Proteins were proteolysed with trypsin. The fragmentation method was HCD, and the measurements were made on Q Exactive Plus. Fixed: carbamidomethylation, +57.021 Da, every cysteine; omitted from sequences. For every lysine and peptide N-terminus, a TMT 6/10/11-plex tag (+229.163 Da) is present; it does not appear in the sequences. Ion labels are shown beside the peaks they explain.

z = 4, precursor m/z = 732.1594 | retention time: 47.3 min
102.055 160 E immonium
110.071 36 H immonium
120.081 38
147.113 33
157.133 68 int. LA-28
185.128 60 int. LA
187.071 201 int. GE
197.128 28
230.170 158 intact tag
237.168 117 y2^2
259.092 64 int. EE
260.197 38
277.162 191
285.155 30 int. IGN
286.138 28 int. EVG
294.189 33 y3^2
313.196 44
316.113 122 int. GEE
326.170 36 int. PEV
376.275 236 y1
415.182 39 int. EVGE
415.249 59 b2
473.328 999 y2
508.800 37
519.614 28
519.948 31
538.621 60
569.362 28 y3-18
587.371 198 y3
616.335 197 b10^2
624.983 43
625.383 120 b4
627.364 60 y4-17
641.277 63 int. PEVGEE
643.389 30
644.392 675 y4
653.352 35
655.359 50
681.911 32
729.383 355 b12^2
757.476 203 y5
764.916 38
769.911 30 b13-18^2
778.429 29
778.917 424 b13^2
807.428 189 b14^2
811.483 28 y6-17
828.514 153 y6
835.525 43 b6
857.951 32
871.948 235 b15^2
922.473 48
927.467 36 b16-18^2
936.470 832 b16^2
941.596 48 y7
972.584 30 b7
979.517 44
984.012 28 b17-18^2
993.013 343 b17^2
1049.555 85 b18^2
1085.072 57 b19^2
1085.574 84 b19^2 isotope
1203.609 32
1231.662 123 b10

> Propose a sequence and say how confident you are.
{"GQPLPLHSGDPEVGEEILAIGNPK": 0.99}

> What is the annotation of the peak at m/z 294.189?
The peak at m/z 294.189 comes from y3^2, that is, the last 3 residues (NPK), charge 2+.

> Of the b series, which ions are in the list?
b2, b4, b6, b7, b10, b12, b13, b14, b15, b16, b17, b18 and b19.

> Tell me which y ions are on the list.
y1, y2, y3, y4, y5, y6 and y7.